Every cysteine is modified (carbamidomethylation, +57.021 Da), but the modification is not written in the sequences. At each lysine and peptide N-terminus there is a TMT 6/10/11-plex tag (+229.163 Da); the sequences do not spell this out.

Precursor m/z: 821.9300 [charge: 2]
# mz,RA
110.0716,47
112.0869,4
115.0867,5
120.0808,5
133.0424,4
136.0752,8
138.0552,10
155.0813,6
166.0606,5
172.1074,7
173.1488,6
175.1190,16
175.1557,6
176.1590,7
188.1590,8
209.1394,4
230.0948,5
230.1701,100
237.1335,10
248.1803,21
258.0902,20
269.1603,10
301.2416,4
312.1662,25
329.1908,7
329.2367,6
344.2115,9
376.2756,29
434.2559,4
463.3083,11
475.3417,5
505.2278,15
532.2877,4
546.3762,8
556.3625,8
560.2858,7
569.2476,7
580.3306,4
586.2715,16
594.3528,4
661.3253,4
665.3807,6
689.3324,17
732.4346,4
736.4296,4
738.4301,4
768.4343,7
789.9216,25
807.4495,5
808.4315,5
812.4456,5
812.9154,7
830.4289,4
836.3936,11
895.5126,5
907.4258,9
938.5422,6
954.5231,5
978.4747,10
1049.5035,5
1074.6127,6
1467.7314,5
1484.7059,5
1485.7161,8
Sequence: NSEEFAAAMSK - secure
Modifications: only the fixed ones
Formula: C65[13C]8H117N15[15N]2O23S
Calculated monoisotopic mass: 1641.8438 Da
Precursor error: +1.0 ppm
Explained intensity: 38%
Backbone bonds with an ion: 9 of 10
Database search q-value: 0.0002
Measured neutral mass: 1641.845 Da
Order taken from the database: S2-E3
Matched peaks: 120.0808 = imm F | 230.1701 = whole tag | 344.2115 = b1 | 376.2756 = y1 | 463.3083 = y2 | 532.2877 = a3 | 560.2858 = b3 | 594.3528 = y3 | 665.3807 = y4 | 689.3324 = b4 | 736.4296 = y5 | 807.4495 = y6 | 812.9154 = parent-H2O²⁺ | 836.3936 = b5 | 907.4258 = b6 | 954.5231 = y7 | 978.4747 = b7 | 1049.5035 = b8

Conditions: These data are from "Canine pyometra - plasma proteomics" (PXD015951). The material is from Canis lupus familiaris. Plasma proteome profiles of dogs with pyometra, a uterine inflammatory disease from secondary bacterial infection, were compared with clinically healthy dogs. Six healthy and six affected bitches were analysed with TMT sixplex labelling, with a pooled internal standard in each set. Digested with trypsin. Spectra were acquired on Q Exactive Plus.